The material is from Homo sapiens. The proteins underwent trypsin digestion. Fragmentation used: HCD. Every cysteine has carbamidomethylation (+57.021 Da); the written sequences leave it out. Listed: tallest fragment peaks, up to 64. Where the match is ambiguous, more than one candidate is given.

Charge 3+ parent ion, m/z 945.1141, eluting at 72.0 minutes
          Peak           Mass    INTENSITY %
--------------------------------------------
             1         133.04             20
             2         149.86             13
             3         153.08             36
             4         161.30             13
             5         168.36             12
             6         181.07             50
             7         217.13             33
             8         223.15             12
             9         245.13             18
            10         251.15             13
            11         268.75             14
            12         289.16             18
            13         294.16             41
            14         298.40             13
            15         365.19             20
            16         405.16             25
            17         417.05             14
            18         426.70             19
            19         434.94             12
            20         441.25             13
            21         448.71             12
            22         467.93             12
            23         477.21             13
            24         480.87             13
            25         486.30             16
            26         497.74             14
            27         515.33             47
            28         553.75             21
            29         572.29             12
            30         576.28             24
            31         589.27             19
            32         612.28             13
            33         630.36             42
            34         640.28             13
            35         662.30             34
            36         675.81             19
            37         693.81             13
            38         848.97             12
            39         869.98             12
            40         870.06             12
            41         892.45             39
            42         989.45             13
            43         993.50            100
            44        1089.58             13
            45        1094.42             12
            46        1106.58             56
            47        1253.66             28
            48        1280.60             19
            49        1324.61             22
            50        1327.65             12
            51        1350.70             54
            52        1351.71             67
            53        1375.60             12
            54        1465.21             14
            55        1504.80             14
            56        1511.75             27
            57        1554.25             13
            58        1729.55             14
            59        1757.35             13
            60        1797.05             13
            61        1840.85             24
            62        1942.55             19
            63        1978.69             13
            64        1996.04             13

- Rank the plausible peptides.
  1) (carb)-HLAEYTHVEAECPFLTFDDLLNR (99%)

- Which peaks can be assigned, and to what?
  - 133.04: C(cam) immonium
- 153.08: a1
- 181.07: b1
- 217.13: int. PF-28
- 245.13: int. PF
- 289.16: y2
- 294.16: b2
- 365.19: b3
- 405.16: int. CPF
- 497.74: b8^2+
- 515.33: y4
- 630.36: y5
- 662.30: b11^2+
- 892.45: y7
- 993.50: y8
- 1106.58: y9
- 1253.66: y10
- 1350.70: y11
- 1351.71: y11 13C

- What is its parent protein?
  Asparagine--tRNA ligase, cytoplasmic (NARS1, O43776), residues 331 to 353.

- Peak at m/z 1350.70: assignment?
  That peak, m/z 1350.70, is y11: the last 11 residues (PFLTFDDLLNR), charge 1+.

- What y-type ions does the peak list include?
  y2, y4, y5, y7, y8, y9, y10 and y11.